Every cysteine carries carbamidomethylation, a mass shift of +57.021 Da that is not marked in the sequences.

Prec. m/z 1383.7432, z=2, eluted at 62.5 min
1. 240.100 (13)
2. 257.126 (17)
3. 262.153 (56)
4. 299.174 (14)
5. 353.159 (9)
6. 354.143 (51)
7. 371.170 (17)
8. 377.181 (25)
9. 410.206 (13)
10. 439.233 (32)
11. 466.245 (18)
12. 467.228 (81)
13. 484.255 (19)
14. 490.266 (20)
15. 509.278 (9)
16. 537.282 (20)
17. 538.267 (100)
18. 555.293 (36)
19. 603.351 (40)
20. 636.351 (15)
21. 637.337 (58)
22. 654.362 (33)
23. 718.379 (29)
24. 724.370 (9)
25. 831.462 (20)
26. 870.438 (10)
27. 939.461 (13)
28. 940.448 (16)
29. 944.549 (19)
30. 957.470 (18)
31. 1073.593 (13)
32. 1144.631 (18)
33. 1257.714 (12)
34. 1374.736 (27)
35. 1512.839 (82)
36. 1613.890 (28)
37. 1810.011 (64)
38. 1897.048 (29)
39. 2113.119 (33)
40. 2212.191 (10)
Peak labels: 262.15 = y2; 377.18 = y3; 490.27 = y4; 603.35 = y5; 718.38 = y6; 831.46 = y7; 944.55 = y8; 1073.59 = y9; 1144.63 = y10; 1257.71 = y11; 1512.84 = y14; 1613.89 = y15; 1810.01 = y17; 1897.05 = y18; 2113.12 = y20; 2212.19 = y21; 257.13 = b2; 371.17 = b3; 484.26 = b4; 555.29 = b5; 654.36 = b6; 870.44 = b8; 957.47 = b9; 240.10 = b2-NH3; 353.16 = b3-H2O; 354.14 = b3-NH3; 466.25 = b4-H2O; 467.23 = b4-NH3; 537.28 = b5-H2O; 538.27 = b5-NH3; 636.35 = b6-H2O; 637.34 = b6-NH3; 724.37 = b7-NH3; 939.46 = b9-H2O; 940.45 = b9-NH3; 1374.74 = prec-H2O++; 299.17 = NLA internal
Hits: {"QQNLAVSESPVTPSALAELLDLLDSR": "99%"}
Modified residues: none; Precursor error: +9.8 ppm; Species: Homo sapiens; Precursor neutral mass: 2765.472 Da; Residues the ladder does not order: S7-E8, P10-V11, P13-A15, S25-R26

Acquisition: This sample is of Homo sapiens origin. Protease: trypsin. Fragmentation type: HCD.